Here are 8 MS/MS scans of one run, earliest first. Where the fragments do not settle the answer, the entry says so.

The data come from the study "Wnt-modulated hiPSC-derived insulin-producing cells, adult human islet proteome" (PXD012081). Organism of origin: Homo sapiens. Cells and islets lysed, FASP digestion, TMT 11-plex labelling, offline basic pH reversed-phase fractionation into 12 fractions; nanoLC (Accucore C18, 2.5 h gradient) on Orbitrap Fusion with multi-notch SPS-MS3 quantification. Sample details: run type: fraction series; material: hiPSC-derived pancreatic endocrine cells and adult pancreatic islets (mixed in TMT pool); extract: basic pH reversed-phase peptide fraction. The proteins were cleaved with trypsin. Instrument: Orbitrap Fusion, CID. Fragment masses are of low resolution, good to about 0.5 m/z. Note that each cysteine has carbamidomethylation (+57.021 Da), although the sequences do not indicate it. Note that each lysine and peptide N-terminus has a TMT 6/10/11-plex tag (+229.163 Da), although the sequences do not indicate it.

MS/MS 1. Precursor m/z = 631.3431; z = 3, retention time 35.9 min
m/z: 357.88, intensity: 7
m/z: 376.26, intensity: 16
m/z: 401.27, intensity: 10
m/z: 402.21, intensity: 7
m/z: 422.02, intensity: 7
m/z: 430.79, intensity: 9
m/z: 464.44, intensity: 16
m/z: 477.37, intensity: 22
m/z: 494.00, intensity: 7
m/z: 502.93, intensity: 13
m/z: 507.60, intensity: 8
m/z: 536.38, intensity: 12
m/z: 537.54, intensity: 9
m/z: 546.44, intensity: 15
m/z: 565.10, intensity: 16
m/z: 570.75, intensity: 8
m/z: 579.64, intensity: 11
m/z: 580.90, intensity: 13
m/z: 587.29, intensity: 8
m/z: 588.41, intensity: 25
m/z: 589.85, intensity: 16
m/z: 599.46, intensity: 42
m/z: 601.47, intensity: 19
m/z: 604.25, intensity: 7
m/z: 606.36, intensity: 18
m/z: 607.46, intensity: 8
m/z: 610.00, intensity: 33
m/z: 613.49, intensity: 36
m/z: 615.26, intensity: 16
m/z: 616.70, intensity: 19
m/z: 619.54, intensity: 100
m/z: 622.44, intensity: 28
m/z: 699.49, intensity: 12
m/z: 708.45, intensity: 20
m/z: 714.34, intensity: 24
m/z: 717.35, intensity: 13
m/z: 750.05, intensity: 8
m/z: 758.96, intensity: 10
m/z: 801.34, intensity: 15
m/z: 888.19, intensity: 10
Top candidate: TAQALSSGS(-h2o)GSQETK (40%); else TAQALSS(-h2o)GSGSQETK (25%); else TAQALSSGSGS(-h2o)QETK (10%)
The doubt is over which residue is modified.
Peak assignments (first sequence): 588.41 [y3-18], 714.34 [b5], 477.37 [y2], 708.45 [b13(2+)], 601.47 [b4], 606.36 [y3], 376.26 [y1], 464.44 [b8-18(2+)], 589.85 [y10(2+)], 546.44 [y9(2+)], 801.34 [b6], 502.93 [y8(2+)], 717.35 [y4-17], 536.38 [b10(2+)], 699.49 [b13-18(2+)], 758.96 [b14(2+)], 607.46 [y3 iso1], 570.75 [b11-18(2+)], 750.05 [b14-18(2+)], 357.88 [b5(2+)]

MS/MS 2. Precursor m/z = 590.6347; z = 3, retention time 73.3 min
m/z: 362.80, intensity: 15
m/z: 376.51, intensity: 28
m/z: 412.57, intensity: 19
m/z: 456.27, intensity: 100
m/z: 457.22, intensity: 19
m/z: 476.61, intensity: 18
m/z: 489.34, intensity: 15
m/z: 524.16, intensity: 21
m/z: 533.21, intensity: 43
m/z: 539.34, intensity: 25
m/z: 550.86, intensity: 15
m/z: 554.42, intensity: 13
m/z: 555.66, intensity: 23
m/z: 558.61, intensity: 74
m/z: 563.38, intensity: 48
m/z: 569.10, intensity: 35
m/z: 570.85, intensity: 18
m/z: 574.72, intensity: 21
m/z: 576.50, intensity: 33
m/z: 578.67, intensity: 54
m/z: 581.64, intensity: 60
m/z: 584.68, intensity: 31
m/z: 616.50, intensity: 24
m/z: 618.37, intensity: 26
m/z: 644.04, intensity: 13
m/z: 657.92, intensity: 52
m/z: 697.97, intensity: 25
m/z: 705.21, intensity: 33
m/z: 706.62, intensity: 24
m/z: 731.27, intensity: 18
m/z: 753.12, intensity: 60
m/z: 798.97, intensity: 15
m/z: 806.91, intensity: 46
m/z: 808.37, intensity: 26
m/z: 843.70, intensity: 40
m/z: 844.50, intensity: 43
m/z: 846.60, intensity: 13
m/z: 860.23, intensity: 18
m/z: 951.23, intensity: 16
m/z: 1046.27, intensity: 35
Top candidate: MLYDAQLSEEQGR isolated at M+1 (40%)
Peak assignments: 456.27 [b2-18], 533.21 [b7(2+)], 576.50 [b8(2+)], 584.68 [precursor-18(3+)], 618.37 [y5], 457.22 [b2-18 iso1], 476.61 [b6(2+)], 489.34 [y4]

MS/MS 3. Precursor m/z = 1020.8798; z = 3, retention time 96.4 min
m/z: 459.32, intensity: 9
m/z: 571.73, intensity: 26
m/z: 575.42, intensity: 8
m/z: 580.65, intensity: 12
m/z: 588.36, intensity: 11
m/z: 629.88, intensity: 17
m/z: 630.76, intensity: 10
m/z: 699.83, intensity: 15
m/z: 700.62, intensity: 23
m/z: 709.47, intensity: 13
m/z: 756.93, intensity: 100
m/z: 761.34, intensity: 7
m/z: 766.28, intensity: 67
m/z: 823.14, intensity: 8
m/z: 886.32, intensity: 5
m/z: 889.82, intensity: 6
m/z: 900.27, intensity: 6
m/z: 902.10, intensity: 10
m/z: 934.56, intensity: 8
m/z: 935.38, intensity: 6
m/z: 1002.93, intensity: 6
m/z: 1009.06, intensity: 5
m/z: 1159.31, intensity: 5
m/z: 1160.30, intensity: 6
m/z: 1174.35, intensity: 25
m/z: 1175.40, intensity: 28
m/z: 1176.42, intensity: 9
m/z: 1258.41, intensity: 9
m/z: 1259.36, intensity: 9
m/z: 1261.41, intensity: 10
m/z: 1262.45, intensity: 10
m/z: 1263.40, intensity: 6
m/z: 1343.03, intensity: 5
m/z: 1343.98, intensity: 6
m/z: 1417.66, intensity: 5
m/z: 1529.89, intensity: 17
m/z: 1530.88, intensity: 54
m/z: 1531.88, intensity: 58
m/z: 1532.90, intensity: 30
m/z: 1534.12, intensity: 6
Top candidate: TQPSSGVDSAVGTLPATSPQ(deam)STSVQAK (50%); else TQPSSGVDSAVGTLPATSPQSTSVQAK isolated at M+1 (35%)
The extra dalton could be deamidation or an isotope peak.
Peak assignments (first sequence): 766.28 [y13(2+)], 1531.88 [y13], 1532.90 [y13 iso1], 1175.40 [y9], 629.88 [b11(2+)], 1529.89 [b14], 699.83 [b13-18(2+)], 588.36 [y9(2+)], 902.10 [y16(2+)], 1258.41 [b11], 459.32 [b2], 1259.36 [b11 iso1], 1176.42 [y9 iso1], 934.56 [b18-18(2+)], 823.14 [y14(2+)], 575.42 [y3], 761.34 [y5], 900.27 [b17(2+)], 1417.66 [y12-17], 886.32 [b7], 1159.31 [b10], 1343.03 [b26(2+)]

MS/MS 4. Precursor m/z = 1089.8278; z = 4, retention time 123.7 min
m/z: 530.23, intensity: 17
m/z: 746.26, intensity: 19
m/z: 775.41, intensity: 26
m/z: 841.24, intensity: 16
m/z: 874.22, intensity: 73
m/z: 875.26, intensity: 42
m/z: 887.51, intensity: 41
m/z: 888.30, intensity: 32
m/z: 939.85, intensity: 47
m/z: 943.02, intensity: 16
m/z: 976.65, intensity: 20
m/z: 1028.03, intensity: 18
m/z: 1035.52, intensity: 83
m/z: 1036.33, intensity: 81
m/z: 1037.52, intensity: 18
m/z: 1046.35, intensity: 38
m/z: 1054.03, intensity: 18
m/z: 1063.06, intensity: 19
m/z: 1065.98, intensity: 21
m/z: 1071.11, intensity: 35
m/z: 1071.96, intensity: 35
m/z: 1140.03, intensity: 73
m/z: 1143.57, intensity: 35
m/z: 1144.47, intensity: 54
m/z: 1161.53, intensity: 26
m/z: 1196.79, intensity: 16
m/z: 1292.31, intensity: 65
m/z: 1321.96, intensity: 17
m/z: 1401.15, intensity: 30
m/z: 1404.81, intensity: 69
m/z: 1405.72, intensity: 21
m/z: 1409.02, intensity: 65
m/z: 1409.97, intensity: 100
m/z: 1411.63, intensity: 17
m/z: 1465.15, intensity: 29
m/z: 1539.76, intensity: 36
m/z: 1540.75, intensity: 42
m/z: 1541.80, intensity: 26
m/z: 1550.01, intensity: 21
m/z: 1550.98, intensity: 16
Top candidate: GQDSEQPQAQLQPEAQLHAPAQPQPQLQLQLQSHK isolated at M+1 (55%); else GQDSEQPQAQLQPEAQLHAPAQ(deam)PQPQLQLQLQSHK (10%); else GQDSEQPQAQLQ(deam)PEAQLHAPAQPQPQLQLQLQSHK (5%); else GQDSEQPQAQLQPEAQ(deam)LHAPAQPQPQLQLQLQSHK (5%)
Peak assignments (first sequence): 1035.52 [y16(2+)], 1140.03 [y18(2+)], 874.22 [b6], 1409.02 [y23(2+)], 939.85 [y23(3+)], 1540.75 [b12 iso1], 875.26 [b6 iso1], 887.51 [y13(2+)], 1539.76 [b12], 1071.11 [y17(2+)], 1143.57 [b19(2+)], 1161.53 [y29(3+)], 775.41 [y11(2+)], 746.26 [b5], 1411.63 [b11], 530.23 [b3]

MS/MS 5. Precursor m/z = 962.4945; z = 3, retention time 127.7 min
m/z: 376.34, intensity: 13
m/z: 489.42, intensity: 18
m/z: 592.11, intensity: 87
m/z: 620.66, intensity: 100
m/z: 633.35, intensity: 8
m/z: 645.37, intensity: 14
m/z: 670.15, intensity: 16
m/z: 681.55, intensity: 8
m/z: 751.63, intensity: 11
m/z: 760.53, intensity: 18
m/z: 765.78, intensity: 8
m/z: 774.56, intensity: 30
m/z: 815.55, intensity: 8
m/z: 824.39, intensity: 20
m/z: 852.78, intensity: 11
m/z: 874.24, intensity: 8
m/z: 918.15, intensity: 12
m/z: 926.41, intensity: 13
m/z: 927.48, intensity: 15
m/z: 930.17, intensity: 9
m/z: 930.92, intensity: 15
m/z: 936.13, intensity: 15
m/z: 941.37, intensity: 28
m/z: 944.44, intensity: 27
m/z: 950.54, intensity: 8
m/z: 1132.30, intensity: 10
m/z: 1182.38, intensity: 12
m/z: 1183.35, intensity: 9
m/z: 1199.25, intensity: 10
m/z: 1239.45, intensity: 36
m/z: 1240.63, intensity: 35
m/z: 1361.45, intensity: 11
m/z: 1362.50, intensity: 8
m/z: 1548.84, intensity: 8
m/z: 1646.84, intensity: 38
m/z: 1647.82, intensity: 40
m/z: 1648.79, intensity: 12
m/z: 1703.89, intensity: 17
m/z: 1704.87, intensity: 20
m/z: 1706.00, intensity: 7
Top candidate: QFQNGNDVNDWVGPPNNN(deam)GVIK (95%)
Modifications: deamidation on N18 | Elemental formula: C121[13C]8H195N33[15N]2O40 | Error: +3.7 ppm | Share of listed intensity explained: 66% | Stretches of unproven order: Q1-Q3, N4-D7, N9-D10, P14-N17, G19-V20
Peak assignments: 620.66 [y10(2+)], 592.11 [y9(2+)], 1647.82 [b12 iso1], 1646.84 [b12], 1239.45 [y10], 774.56 [b11(2+)], 1704.87 [b13 iso1], 760.53 [y5], 489.42 [y2], 1703.89 [b13], 670.15 [y11(2+)], 927.48 [y15(2+)], 645.37 [y4], 376.34 [y1], 1361.45 [b10], 852.78 [b13(2+)], 1132.30 [b8], 1199.25 [b20(2+)], 1362.50 [b10 iso1], 681.55 [b10(2+)], 633.35 [b3]

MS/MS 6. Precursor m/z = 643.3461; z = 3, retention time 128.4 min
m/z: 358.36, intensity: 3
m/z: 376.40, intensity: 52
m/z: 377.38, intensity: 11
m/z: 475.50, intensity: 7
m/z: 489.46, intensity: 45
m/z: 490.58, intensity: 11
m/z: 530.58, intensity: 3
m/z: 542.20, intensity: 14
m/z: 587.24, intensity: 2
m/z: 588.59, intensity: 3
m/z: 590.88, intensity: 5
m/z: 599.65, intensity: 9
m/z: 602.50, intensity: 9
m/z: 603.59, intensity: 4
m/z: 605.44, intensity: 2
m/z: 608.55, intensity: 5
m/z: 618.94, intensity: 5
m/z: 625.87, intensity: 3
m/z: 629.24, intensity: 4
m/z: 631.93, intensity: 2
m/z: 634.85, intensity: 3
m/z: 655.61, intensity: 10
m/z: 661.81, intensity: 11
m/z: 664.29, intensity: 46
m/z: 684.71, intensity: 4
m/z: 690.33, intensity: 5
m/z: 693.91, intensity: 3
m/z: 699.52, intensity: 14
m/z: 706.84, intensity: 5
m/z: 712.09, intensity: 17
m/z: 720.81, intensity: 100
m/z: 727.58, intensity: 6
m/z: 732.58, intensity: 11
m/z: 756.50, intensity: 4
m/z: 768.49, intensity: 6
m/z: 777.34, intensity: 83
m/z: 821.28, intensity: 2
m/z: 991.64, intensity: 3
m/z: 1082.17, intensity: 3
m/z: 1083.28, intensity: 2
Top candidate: MR(cit)SSENFDELLK (55%); else MRSSEN(deam)FDELLK (35%)
The doubt is over which residue is modified.
Peak assignments (first sequence): 720.81 [b10(2+)], 777.34 [b11(2+)], 376.40 [y1], 664.29 [b9(2+)], 489.46 [y2], 542.20 [b7(2+)], 490.58 [y2 iso1], 377.38 [y1 iso1], 599.65 [b8(2+)], 602.50 [y3], 618.94 [y8(2+)], 603.59 [y3 iso1], 358.36 [y1-18], 821.28 [b5], 605.44 [b3]

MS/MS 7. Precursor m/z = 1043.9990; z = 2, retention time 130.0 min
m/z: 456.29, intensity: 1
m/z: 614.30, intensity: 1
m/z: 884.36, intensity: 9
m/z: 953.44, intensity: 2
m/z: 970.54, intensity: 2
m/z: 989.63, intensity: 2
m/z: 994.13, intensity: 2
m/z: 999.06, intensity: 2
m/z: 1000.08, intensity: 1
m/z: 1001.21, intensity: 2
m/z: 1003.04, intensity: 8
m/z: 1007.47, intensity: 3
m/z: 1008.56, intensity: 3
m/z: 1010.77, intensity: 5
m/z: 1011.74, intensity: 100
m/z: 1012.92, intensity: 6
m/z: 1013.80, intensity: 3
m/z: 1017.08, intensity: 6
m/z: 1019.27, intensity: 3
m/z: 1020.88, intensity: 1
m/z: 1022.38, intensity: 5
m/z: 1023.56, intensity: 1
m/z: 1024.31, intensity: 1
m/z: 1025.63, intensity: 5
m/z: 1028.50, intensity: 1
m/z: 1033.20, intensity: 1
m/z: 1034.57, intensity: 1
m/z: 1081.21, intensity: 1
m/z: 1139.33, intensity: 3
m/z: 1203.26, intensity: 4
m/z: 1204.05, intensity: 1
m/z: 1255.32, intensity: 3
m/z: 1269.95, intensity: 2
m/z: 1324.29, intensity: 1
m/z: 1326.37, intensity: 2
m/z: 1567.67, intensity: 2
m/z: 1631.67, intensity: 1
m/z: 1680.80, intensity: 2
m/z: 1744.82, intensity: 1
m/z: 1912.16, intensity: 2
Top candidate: LLGTM(ox)AGGAADCSFWER (90%)
Modifications: oxidation on M5 | Elemental formula: C87[13C]4H140N23[15N]O28S2 | Error: +0.9 ppm | Share of listed intensity explained: 10% | Stretches of unproven order: L1-A6, G7-A10, C12-R17
Peak assignments: 884.36 [y6], 1203.26 [b11], 1255.32 [y11], 999.06 [y7], 1000.08 [y7 iso1]

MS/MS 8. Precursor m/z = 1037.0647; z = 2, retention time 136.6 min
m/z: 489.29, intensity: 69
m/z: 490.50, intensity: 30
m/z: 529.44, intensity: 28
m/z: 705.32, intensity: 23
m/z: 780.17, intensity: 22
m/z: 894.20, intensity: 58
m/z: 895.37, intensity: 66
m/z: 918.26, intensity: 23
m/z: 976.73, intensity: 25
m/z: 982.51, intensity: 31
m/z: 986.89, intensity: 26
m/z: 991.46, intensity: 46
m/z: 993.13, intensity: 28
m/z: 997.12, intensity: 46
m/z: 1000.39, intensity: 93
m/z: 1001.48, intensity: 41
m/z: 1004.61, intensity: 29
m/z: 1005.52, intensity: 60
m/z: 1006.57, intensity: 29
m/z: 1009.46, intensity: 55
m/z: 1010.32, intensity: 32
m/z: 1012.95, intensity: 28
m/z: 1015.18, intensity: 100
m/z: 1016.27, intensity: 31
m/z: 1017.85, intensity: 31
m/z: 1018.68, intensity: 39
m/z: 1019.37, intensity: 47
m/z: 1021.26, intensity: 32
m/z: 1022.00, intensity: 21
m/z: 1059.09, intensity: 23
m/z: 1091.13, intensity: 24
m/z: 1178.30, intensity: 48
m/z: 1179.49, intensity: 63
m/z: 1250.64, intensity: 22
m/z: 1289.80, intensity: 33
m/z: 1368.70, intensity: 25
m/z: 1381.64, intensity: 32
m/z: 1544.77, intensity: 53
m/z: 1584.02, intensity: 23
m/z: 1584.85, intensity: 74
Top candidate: DAIYSDSSSLVTDLK isolated at M+1 (60%)
Peak assignments: 489.29 [y2], 894.20 [b6], 1178.30 [y9], 1004.61 [y7], 529.44 [b3], 705.32 [y4], 1250.64 [b10-18]